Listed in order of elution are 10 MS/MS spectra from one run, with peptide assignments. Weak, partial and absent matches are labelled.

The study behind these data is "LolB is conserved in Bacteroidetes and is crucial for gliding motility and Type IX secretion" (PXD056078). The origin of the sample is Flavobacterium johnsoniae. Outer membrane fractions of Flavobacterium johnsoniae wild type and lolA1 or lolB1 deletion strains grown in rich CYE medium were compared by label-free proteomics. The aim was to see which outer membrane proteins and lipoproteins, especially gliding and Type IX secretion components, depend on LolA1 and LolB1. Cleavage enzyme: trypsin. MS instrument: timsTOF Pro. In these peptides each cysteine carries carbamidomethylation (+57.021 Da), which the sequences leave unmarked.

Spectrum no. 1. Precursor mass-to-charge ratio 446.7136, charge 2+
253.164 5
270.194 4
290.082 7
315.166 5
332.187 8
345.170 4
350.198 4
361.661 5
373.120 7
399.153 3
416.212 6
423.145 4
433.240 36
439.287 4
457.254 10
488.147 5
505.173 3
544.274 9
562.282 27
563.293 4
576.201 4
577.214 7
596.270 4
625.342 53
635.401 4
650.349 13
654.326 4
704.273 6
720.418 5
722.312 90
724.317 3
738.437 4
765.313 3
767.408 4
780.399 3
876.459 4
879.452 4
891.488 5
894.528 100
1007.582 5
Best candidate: GLCETNAK
Match confidence: 95%
PTMs: only the fixed ones
Precursor error: +0.7 ppm
Explained intensity: 38%
Assigned peaks: [(315.166, "y3-NH3"), (361.661, "y6^2+"), (416.212, "y4-NH3"), (433.240, "y4"), (505.173, "int CETN"), (544.274, "y5-H2O"), (562.282, "y5"), (722.312, "y6")]

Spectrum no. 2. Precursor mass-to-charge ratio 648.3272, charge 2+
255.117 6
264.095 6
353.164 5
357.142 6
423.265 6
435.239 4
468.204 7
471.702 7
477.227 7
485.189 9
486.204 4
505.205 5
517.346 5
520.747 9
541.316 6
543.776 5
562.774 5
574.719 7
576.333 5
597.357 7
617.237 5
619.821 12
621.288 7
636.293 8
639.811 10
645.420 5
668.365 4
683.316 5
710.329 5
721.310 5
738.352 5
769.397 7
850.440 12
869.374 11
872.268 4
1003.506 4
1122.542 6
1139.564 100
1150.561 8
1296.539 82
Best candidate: not identified

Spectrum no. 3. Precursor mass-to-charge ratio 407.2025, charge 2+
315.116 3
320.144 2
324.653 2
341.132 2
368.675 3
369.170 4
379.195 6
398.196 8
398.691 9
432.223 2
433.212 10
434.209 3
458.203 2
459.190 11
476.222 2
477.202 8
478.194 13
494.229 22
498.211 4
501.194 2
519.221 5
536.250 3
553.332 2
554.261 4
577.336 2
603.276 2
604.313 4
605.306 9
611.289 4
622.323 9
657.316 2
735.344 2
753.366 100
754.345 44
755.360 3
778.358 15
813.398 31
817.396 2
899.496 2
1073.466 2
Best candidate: no confident match

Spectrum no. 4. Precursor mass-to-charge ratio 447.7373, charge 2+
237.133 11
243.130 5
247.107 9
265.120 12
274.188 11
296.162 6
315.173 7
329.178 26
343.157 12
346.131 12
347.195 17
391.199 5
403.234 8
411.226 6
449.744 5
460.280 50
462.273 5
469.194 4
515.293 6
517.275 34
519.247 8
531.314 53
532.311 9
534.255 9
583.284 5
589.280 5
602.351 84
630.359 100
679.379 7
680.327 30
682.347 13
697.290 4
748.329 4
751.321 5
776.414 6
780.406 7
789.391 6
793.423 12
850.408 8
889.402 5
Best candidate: TYLNEVR
Match confidence: 90%
PTMs: none
Precursor error: -0.7 ppm
Explained intensity: 30%
Assigned peaks: [(247.107, "b2-H2O"), (265.120, "b2"), (274.188, "y2"), (391.199, "int YLN"), (403.234, "y3"), (517.275, "y4"), (630.359, "y5"), (793.423, "y6")]

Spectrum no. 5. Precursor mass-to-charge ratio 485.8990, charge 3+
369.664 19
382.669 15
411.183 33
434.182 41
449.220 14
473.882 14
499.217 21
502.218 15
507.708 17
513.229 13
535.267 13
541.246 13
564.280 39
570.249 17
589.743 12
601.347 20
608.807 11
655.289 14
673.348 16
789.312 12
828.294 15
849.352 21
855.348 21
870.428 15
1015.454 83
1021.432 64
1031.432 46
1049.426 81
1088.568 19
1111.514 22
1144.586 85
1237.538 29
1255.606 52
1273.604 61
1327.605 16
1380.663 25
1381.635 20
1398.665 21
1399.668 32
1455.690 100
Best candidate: no peptide assigned

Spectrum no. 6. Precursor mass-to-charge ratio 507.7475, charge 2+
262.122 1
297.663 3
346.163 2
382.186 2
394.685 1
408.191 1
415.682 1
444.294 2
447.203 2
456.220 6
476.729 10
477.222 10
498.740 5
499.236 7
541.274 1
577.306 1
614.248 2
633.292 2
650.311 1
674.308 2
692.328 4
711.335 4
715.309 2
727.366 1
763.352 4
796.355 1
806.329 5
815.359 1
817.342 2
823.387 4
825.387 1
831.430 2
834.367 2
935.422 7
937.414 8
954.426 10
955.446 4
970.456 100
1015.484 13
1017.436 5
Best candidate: unidentified

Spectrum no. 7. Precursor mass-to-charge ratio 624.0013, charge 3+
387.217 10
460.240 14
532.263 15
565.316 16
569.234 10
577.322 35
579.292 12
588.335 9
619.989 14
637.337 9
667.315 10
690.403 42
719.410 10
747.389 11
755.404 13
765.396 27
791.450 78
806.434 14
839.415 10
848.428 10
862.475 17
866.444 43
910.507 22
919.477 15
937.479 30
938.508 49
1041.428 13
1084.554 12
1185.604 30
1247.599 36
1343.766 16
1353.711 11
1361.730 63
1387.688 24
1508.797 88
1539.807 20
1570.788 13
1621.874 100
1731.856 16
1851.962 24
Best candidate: FTLFADDKSKTELNLK
Match confidence: 50%
Also possible: something unlisted, 50%
Assigned peaks: [(588.335, "y10^2+"), (637.337, "y11-NH3^2+"), (1361.730, "y12"), (1508.797, "y13"), (1621.874, "y14")]

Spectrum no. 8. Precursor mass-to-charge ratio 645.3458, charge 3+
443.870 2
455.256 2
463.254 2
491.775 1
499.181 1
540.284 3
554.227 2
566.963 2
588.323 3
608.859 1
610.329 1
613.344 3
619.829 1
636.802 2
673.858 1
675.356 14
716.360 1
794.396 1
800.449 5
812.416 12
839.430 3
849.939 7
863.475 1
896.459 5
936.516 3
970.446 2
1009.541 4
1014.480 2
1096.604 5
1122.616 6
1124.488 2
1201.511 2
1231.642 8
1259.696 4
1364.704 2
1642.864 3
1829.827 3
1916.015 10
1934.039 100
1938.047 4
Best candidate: no peptide assigned

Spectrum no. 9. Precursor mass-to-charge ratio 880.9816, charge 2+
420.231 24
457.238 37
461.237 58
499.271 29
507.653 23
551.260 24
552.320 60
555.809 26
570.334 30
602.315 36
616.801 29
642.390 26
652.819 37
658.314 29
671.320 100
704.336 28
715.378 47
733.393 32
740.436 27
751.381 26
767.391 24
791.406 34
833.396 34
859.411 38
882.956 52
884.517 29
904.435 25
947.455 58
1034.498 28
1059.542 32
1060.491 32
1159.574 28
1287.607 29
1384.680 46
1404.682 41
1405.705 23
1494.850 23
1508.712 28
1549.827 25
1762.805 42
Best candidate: unknown

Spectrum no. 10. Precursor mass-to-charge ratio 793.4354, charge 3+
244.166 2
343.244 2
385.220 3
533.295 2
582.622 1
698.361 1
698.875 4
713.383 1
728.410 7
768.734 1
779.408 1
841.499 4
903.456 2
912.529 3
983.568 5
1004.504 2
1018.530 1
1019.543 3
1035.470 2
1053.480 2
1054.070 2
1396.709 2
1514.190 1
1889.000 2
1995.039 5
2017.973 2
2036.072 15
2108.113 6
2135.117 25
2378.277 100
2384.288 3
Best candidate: unknown